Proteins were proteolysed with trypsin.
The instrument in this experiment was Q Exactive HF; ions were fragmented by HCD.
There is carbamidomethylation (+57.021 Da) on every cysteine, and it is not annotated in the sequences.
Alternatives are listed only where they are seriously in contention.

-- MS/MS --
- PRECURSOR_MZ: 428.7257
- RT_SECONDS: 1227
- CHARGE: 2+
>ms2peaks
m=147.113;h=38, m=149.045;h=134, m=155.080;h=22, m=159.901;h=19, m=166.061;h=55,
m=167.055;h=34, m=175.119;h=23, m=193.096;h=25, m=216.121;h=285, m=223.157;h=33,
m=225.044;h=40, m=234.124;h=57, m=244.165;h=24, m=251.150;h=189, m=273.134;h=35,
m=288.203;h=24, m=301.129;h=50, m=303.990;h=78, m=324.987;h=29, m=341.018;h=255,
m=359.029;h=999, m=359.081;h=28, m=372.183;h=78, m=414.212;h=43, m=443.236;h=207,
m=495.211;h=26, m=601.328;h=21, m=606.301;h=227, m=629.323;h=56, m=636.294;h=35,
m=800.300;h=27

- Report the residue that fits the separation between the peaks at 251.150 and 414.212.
  Observed difference: 163.062. Matching residue: tyrosine (Y). Residue mass: 163.063.

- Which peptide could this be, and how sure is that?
  1. LHYPNGR: probable, 95%

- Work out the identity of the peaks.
  y5+ (606.301), y4+ (443.236), b2+ (251.150), y6++ (372.183), b3+ (414.212), a2+ (223.157), y1+ (175.119)

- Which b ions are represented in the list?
  b2 and b3.